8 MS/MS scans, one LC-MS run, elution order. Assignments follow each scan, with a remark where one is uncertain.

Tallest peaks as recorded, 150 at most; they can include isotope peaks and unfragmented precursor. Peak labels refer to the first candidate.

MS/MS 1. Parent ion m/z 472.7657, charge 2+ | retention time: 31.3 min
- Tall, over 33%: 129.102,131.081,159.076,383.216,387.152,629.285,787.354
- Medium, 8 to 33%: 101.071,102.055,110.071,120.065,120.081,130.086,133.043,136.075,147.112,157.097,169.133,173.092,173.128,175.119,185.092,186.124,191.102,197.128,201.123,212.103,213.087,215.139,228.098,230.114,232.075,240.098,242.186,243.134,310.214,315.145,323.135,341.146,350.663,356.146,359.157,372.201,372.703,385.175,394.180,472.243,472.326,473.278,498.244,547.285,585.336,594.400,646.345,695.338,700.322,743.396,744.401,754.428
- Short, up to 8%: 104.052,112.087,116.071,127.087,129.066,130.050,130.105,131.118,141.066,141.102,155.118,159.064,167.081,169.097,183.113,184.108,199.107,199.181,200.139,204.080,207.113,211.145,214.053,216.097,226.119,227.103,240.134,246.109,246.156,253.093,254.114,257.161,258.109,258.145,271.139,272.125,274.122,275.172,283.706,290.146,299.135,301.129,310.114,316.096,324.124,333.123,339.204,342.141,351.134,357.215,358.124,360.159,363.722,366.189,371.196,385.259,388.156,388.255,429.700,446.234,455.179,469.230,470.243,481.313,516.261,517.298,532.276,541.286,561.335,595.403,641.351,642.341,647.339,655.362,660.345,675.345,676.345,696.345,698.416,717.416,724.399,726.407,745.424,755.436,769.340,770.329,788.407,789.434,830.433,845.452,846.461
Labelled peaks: 120.065 y1 +T | 191.102 y2 +A | 351.134 y3 +C[+57.0215] | 660.345 y6 +PVI | 845.452 y8 +GK | 157.097 b2 +VG | 481.313 b5 +KPV | 594.400 b6 +I | 754.428 b7 +C[+57.0215] | 102.055 y1-H2O | 173.092 y2-H2O | 333.123 y3-H2O | 183.113 b4-NH3^2+ | 129.102 a2 | 133.043 C(cam) immonium | 130.105 a2 13C | 595.403 b6 13C | 755.436 b7 13C | 846.461 y8 13C
Putative peptide: VGKPVIC[+57.0215]AT, fair, 65% or LSPEEIQK via the M+1 peak, speculative, 15% or something unlisted, speculative, 20%
More than one peptide fits the precursor and some of the fragments.
Measured neutral mass: 943.517 Da

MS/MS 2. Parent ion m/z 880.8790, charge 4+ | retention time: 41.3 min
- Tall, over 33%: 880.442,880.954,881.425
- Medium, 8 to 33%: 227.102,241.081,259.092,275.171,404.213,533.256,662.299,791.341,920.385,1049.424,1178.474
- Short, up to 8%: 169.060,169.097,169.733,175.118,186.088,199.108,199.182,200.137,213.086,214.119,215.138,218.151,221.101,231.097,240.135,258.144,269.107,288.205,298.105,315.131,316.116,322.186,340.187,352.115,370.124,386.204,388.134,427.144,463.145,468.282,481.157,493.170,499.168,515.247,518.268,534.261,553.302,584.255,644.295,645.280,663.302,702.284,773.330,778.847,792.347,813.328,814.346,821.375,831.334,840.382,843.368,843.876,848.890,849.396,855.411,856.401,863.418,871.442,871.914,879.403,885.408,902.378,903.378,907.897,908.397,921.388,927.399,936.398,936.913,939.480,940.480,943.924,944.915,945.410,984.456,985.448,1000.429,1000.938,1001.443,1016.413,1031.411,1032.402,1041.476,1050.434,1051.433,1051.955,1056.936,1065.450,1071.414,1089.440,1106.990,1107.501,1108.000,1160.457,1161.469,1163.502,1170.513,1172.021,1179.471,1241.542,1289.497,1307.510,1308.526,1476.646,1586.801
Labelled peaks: 218.151 y2 +AK | 275.171 y3 +G | 404.213 y4 +E | 533.256 y5 +E | 662.299 y6 +E | 791.341 y7 +E | 920.385 y8 +E | 1049.424 y9 +E | 1178.474 y10 +E | 1307.510 y11 +E | 214.119 b3 +AAA | 553.302 b6 +PEL | 939.480 b9 +KEE | 885.408 b16^2+ | 1106.990 b20^2+ | 200.137 y2-H2O | 258.144 y3-NH3 | 386.204 y4-H2O | 515.247 y5-H2O | 644.295 y6-H2O | 645.280 y6-NH3 | 773.330 y7-H2O | 902.378 y8-H2O | 1031.411 y9-H2O | 1032.402 y9-NH3 | 1160.457 y10-H2O | 1289.497 y11-H2O | 240.135 internal AAP | 298.105 internal EEG-H2O | 315.131 internal EGQ | 316.116 internal EEG | 340.187 internal PEL | 370.124 internal EEE-H2O | 388.134 internal EEE | 468.282 internal PELK | 534.261 y5 13C | 663.302 y6 13C | 792.347 y7 13C | 903.378 y8-H2O 13C | 921.388 y8 13C | 940.480 b9 13C | 1050.434 y9 13C | 1051.433 y9 13C2 | 1107.501 b20^2+ 13C | 1108.000 b20^2+ 13C2 | 1161.469 y10-H2O 13C | 1179.471 y10 13C
Putative peptide: AAAPELKEEEEGEKEEEEGQEEEEEEEEGAK via the M+1 peak, good, 90%
Formula: C142H219N35O69 | Measured neutral mass: 3519.487 Da (M+1 peak)

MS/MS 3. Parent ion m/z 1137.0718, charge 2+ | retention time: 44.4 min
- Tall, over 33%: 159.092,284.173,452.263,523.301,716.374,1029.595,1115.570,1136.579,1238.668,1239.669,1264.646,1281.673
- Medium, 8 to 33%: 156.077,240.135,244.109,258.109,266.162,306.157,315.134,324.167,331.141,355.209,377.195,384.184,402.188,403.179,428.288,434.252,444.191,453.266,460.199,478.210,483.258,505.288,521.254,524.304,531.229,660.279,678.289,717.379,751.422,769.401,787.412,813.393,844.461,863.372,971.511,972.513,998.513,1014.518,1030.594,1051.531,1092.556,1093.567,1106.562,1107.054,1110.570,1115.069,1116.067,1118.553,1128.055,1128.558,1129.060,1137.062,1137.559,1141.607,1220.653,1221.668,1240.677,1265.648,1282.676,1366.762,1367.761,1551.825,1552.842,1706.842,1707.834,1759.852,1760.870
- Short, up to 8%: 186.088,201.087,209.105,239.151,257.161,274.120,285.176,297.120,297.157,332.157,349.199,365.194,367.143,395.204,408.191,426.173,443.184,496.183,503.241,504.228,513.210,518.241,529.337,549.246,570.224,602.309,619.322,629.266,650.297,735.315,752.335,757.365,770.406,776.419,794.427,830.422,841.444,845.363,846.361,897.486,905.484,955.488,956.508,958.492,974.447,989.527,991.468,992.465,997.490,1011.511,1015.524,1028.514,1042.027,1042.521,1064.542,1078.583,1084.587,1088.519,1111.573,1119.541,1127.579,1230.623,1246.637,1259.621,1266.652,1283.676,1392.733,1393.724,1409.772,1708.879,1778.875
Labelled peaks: 284.173 y2 +HK | 355.209 y3 +A | 452.263 y4 +P | 523.301 y5 +A | 956.508 y9 | 478.210 b4 | 549.246 b5 +A | 678.289 b6 +E | 735.315 b7 +G | 863.372 b8 +Q | 991.468 b9 +K | 1088.519 b10 +P | 266.162 y2-H2O | 434.252 y4-H2O | 776.419 y8-NH3 | 403.179 b3-H2O | 460.199 b4-H2O | 660.279 b6-H2O | 845.363 b8-H2O | 974.447 b9-NH3 | 521.254 a5 | 650.297 a6 | 240.135 internal APA | 258.109 internal GAE | 297.120 internal EGQ-H2O | 306.157 internal PAH | 315.134 internal EGQ | 331.141 internal SWG | 377.195 internal APAH | 444.191 internal WGAE | 159.092 W immonium | 285.176 y2 13C | 453.266 y4 13C | 524.304 y5 13C | 846.361 b8-H2O 13C | 992.465 b9 13C
Putative peptide: FSWGAEGQKPGLGYGGRAPAHK via the M+2 peak, good, 90%
Formula: C103H151N31O28 | Measured neutral mass: 2272.129 Da (M+2 peak)

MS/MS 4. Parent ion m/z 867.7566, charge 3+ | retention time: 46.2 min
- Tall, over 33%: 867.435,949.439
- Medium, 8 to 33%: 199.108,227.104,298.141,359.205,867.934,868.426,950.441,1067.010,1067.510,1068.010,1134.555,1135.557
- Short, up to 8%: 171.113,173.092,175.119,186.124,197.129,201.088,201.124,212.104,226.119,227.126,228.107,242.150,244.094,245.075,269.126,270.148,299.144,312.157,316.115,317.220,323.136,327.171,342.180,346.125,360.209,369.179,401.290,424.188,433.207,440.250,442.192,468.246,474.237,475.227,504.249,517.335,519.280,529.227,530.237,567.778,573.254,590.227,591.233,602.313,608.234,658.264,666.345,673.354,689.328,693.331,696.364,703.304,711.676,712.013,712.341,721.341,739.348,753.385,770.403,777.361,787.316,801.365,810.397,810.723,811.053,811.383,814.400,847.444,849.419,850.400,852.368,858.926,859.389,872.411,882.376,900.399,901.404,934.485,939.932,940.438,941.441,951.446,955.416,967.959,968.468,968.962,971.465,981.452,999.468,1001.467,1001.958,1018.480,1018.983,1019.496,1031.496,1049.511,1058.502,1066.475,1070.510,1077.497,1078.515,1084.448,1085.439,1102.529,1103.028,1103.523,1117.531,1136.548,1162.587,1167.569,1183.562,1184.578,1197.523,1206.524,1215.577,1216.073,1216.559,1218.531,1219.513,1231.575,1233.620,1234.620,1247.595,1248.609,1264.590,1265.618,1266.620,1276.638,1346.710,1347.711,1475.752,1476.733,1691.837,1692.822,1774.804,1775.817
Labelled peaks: 175.119 y1 +R | 359.205 y3 +PS | 474.237 y4 +D | 689.328 y6 +SQ | 949.439 y8 +PY | 475.227 y8^2+ | 1134.555 y10 +GK | 567.778 y10^2+ | 1233.620 y11 +V | 1346.710 y12 +L | 1475.752 y13 +E | 1691.837 y15 +SE | 967.959 y18^2+ +GGE | 1018.480 y19^2+ +T | 1067.010 y20^2+ +P | 1102.529 y21^2+ +A | 1215.577 y23^2+ +PE | 810.723 y23^3+ | 171.113 b2 +AV | 468.246 b5 +PEA | 666.345 b7 +PT | 342.180 y3-NH3 | 1117.531 y10-NH3 | 1058.502 y20-NH3^2+ | 440.250 a5 | 244.094 internal GGE | 270.148 internal APT | 298.141 internal PEA | 346.125 internal ESE | 442.192 internal PTGGE | 529.227 internal PTGGES | 299.144 internal PEA 13C | 360.209 y3 13C | 811.053 y23^3+ 13C | 811.383 y23^3+ 13C2 | 950.441 y8 13C | 951.446 y8 13C2 | 968.468 y18^2+ 13C | 968.962 y18^2+ 13C2 | 1018.983 y19^2+ 13C | 1067.510 y20^2+ 13C | 1068.010 y20^2+ 13C2 | 1103.028 y21^2+ 13C | 1103.523 y21^2+ 13C2 | 1135.557 y10 13C | 1216.073 y23^2+ 13C | 1234.620 y11 13C | 1347.711 y12 13C
Putative peptide: AVPEAPTGGESEELVGKPYSQDPSR via the M+1 peak, firm, 99%
Formula: C111H174N30O42 | Measured neutral mass: 2600.248 Da (M+1 peak)

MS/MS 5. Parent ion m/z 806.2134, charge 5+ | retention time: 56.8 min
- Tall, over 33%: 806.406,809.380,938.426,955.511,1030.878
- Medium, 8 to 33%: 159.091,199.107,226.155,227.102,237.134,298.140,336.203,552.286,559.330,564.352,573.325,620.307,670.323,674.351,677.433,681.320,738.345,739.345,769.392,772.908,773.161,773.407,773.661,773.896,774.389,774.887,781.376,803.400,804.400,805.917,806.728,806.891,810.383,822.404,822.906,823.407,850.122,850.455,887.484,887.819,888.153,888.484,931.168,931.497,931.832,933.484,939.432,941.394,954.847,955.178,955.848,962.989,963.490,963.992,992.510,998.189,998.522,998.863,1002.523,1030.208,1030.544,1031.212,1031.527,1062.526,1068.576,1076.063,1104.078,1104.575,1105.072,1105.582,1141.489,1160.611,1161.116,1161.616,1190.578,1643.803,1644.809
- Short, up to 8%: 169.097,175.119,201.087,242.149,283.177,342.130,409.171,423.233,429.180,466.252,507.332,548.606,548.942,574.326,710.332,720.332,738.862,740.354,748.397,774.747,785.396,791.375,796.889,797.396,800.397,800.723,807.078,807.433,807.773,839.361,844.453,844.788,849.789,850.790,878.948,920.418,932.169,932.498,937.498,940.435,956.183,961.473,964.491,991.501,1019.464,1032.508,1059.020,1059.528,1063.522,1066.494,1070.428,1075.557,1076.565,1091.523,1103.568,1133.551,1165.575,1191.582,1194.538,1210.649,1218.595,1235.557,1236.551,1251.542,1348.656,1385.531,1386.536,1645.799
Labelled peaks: 559.330 y5 | 674.351 y6 +D | 803.400 y7 +E | 931.497 y8 +K | 466.252 y8^2+ | 1002.523 y9 +A | 1103.568 y10 +T | 1218.595 y11 +D | 1643.803 y16 | 822.404 y16^2+ | 548.606 y16^3+ | 878.948 y17^2+ +L | 962.989 y19^2+ +PA | 1075.557 y21^2+ +PK | 1104.078 y22^2+ +G | 1160.611 y23^2+ +L | 849.789 y25^3+ +QV | 887.484 y26^3+ +L | 931.168 y27^3+ +M | 954.847 y28^3+ +A | 1030.208 y30^3+ +PE | 237.134 b2 +VH | 336.203 b3 +V | 423.233 b4 +S | 552.286 b5 +E | 681.320 b6 +E | 738.345 b7 +G | 809.380 b8 +A | 938.426 b9 +E | 1235.557 b12 +PEA | 1032.508 b31^3+ | 785.396 y7-H2O | 720.332 b7-H2O | 791.375 b8-H2O | 920.418 b9-H2O | 169.097 internal PA | 199.107 internal EP-CO | 201.087 internal AE | 226.155 internal PK | 227.102 internal EP | 242.149 internal LQ | 283.177 internal GPK | 298.140 internal AEP | 429.180 internal PEAM | 507.332 internal PKPAL | 670.323 internal PEAMLQ | 548.942 y16^3+ 13C | 739.345 b7 13C | 740.354 b7 13C2 | 804.400 y7 13C | 810.383 b8 13C | 822.906 y16^2+ 13C | 823.407 y16^2+ 13C2 | 850.122 y25^3+ 13C | 850.455 y25^3+ 13C2 | 850.790 y25^3+ 13C3 | 887.819 y26^3+ 13C | 888.153 y26^3+ 13C2 | 888.484 y26^3+ 13C3 | 932.498 y8 13C | 939.432 b9 13C | 940.435 b9 13C2 | 955.178 y28^3+ 13C | 955.511 y28^3+ 13C2 | 955.848 y28^3+ 13C3 | 963.490 y19^2+ 13C | 963.992 y19^2+ 13C2 | 964.491 y19^2+ 13C3 | 1030.544 y30^3+ 13C | 1030.878 y30^3+ 13C2 | 1031.212 y30^3+ 13C3 | 1076.063 y21^2+ 13C | 1076.565 y21^2+ 13C2 | 1104.575 y22^2+ 13C | 1105.072 y22^2+ 13C2 | 1105.582 y22^2+ 13C3 | 1161.116 y23^2+ 13C | 1161.616 y23^2+ 13C2 | 1236.551 b12 13C | 1644.809 y16 13C | 1645.799 y16 13C2
Putative peptide: VHVSEEGAEPEAMLQVLGPKPALPAGAEDTAKEDAANRK via the M+1 peak, firm, 98%
Formula: C172H281N49O60S | Measured neutral mass: 4026.031 Da (M+1 peak)

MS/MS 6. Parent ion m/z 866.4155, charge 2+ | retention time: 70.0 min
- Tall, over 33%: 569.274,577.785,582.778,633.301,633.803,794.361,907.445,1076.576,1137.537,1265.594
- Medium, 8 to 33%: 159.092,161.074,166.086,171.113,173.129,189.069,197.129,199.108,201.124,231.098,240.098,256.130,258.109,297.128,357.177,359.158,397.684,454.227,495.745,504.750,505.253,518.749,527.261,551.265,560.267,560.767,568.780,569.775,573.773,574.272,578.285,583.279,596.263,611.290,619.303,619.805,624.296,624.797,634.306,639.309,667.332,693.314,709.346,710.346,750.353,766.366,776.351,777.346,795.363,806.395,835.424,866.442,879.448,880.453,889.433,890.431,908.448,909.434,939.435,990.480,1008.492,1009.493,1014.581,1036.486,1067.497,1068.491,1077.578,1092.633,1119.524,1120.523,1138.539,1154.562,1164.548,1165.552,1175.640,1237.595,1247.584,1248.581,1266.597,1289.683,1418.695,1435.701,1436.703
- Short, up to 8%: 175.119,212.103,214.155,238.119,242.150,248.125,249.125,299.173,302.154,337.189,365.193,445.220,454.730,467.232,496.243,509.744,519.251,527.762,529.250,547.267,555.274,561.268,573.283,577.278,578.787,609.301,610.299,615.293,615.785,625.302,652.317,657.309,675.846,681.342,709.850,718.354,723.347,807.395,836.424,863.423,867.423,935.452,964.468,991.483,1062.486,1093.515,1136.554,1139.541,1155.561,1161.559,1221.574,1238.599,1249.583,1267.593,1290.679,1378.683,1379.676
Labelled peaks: 166.086 y1 +F | 297.128 y2 +M | 467.232 y4 +IG | 199.108 b2 +TP | 256.130 b3 +G | 357.177 b4 +T | 794.361 b7 +WNH | 397.684 b7^2+ | 907.445 b8 +I | 454.227 b8^2+ | 1008.492 b9 +T | 504.750 b9^2+ | 1137.537 b10 +E | 569.274 b10^2+ | 1265.594 b11 +Q | 633.301 b11^2+ | 1378.683 b12 +I | 1435.701 b13 +G | 718.354 b13^2+ | 238.119 b3-H2O | 776.351 b7-H2O | 889.433 b8-H2O | 445.220 b8-H2O^2+ | 990.480 b9-H2O | 495.745 b9-H2O^2+ | 1119.524 b10-H2O | 560.267 b10-H2O^2+ | 1247.584 b11-H2O | 624.296 b11-H2O^2+ | 709.346 b13-H2O^2+ | 171.113 a2 | 766.366 a7 | 879.448 a8 | 1237.595 a11 | 161.074 internal GM-CO | 189.069 internal GM | 214.155 internal QI-CO | 231.098 internal TE | 240.098 internal EQ-H2O | 242.150 internal QI | 258.109 internal EQ | 299.173 internal QIG | 302.154 internal IGM | 359.158 internal TEQ | 365.193 internal NHI | 693.314 internal PGTWNH | 159.092 W immonium | 454.730 b8^2+ 13C | 496.243 b9-H2O^2+ 13C | 505.253 b9^2+ 13C | 560.767 b10-H2O^2+ 13C | 561.268 b10-H2O^2+ 13C2 | 569.775 b10^2+ 13C | 624.797 b11-H2O^2+ 13C | 625.302 b11-H2O^2+ 13C2 | 633.803 b11^2+ 13C | 634.306 b11^2+ 13C2 | 709.850 b13-H2O^2+ 13C | 710.346 b13-H2O^2+ 13C2 | 795.363 b7 13C | 890.431 b8-H2O 13C | 908.448 b8 13C | 991.483 b9-H2O 13C | 1009.493 b9 13C | 1120.523 b10-H2O 13C | 1138.539 b10 13C | 1139.541 b10 13C2 | 1238.599 a11 13C | 1248.581 b11-H2O 13C | 1249.583 b11-H2O 13C2 | 1266.597 b11 13C | 1267.593 b11 13C2 | 1379.676 b12 13C | 1436.703 b13 13C
Putative peptide: TPGTWNHITEQIGMF, firm, 99%
Formula: C78H114N20O23S | Mass error: +4.5 ppm | Measured neutral mass: 1730.816 Da | Peptide ends: one end was not made by the enzyme

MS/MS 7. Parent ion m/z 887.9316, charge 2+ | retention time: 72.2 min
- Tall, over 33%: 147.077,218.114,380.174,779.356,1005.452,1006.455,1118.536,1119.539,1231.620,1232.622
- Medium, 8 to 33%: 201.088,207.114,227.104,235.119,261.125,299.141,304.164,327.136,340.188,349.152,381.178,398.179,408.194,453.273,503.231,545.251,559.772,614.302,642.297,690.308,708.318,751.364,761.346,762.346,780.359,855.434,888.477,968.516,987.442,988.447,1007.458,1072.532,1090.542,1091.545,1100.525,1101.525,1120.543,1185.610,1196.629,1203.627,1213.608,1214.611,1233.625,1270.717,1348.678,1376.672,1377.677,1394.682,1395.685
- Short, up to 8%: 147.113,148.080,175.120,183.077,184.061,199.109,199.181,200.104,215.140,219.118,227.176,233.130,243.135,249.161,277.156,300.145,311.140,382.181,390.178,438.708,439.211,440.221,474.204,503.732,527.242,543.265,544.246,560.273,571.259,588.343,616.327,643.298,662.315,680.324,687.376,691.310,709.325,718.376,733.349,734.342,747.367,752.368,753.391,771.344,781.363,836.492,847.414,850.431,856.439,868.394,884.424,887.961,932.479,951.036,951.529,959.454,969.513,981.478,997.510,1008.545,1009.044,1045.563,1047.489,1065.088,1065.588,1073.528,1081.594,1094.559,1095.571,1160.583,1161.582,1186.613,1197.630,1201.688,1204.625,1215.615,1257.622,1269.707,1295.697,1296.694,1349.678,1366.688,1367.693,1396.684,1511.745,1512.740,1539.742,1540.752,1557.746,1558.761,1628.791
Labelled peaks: 147.077 y1 +Q | 218.114 y2 +A | 544.246 y4 +YY | 1540.752 y12 | 235.119 b2 +HP | 398.179 b3 +Y | 545.251 b4 +F | 708.318 b5 +Y | 779.356 b6 +A | 438.708 b7^2+ +P | 1005.452 b8 +E | 503.231 b8^2+ | 1118.536 b9 +L | 559.772 b9^2+ | 1231.620 b10 +L | 1394.682 b11 +Y | 1557.746 b12 +Y | 1628.791 b13 +A | 200.104 y2-H2O | 201.088 y2-NH3 | 753.391 y6-NH3 | 380.174 b3-H2O | 527.242 b4-H2O | 690.308 b5-H2O | 761.346 b6-H2O | 987.442 b8-H2O | 1100.525 b9-H2O | 1213.608 b10-H2O | 1376.672 b11-H2O | 1539.742 b12-H2O | 680.324 a5 | 751.364 a6 | 1090.542 a9 | 1203.627 a10 | 1366.688 a11 | 199.109 internal PE-CO | 199.181 internal LL-CO | 215.140 internal EL-CO | 227.104 internal PE | 227.176 internal LL | 233.130 internal PY-CO | 243.135 internal EL | 249.161 internal LY-CO | 261.125 internal PY | 277.156 internal LY | 299.141 internal YY-CO | 311.140 internal YF | 327.136 internal YY | 340.188 internal PEL | 382.181 internal FYA | 408.194 internal PYF | 440.221 internal LYY | 453.273 internal PELL | 474.204 internal YFY | 571.259 internal PYFY | 642.297 internal PYFYA | 148.080 y1 13C | 219.118 y2 13C | 300.145 internal YY-CO 13C | 381.178 b3-H2O 13C | 439.211 b7^2+ 13C | 503.732 b8^2+ 13C | 560.273 b9^2+ 13C | 643.298 internal PYFYA 13C | 691.310 b5-H2O 13C | 709.325 b5 13C | 752.368 a6 13C | 762.346 b6-H2O 13C | 780.359 b6 13C | 781.363 b6 13C2 | 988.447 b8-H2O 13C | 1006.455 b8 13C | 1007.458 b8 13C2 | 1091.545 a9 13C | 1101.525 b9-H2O 13C | 1119.539 b9 13C | 1120.543 b9 13C2 | 1204.625 a10 13C | 1214.611 b10-H2O 13C | 1215.615 b10-H2O 13C2 | 1232.622 b10 13C | 1233.625 b10 13C2 | 1367.693 a11 13C | 1377.677 b11-H2O 13C | 1395.685 b11 13C | 1396.684 b11 13C2 | 1558.761 b12 13C
Putative peptide: HPYFYAPELLYYAQ, firm, 99%
Formula: C89H115N17O22 | Mass error: +4.7 ppm | Measured neutral mass: 1773.849 Da | Peptide ends: one end was not made by the enzyme

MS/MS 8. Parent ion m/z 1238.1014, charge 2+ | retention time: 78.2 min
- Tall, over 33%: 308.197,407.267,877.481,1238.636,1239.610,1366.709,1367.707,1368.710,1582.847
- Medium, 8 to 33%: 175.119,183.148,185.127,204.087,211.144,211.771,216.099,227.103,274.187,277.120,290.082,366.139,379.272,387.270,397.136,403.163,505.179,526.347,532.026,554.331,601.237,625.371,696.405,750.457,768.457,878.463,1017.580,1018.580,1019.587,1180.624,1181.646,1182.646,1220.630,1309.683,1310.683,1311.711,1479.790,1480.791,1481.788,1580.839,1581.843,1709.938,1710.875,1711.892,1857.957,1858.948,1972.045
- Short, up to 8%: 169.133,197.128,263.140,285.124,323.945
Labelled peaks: 175.119 y1 +R | 274.187 y2 +V | 387.270 y3 +L | 1018.580 y9 | 1181.646 y10 +Y | 1367.707 y12 +GE | 1480.791 y13 +L | 1581.843 y14 +T | 1710.875 y15 +E | 1857.957 y16 +F | 216.099 b2 +TN | 505.179 b4 +C[+57.0215]E | 601.237 b5-NH3 | 1019.587 y9 13C | 1182.646 y10 13C | 1368.710 y12 13C | 1481.788 y13 13C | 1582.847 y14 13C | 1711.892 y15 13C | 1858.948 y16 13C
Putative peptide: TNC[+57.0215]ELFETLGEYGFQN[+0.9840]ALLVR, fair, 75% or TNC[+57.0215]ELFETLGEYGFQ[+0.9840]NALLVR, speculative, 20%
These differ only in where the modification sits.
Measured neutral mass: 2474.188 Da

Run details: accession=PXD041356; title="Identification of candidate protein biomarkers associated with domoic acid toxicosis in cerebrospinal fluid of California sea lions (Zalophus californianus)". The sample material stems from Zalophus californianus. Proteomics of cerebrospinal fluid from stranded California sea lions to find candidate biomarkers of domoic acid toxicosis. Animals were grouped as acute toxicosis (n=8), chronic toxicosis (n=19) or no toxicosis (n=13), with 40 post-mortem CSF samples analysed label-free. Experimental condition: material: cerebrospinal fluid; setting: stranded animals in rehabilitation, collected post-mortem. Proteins were digested with trypsin. The measurements were made on Orbitrap Fusion Lumos.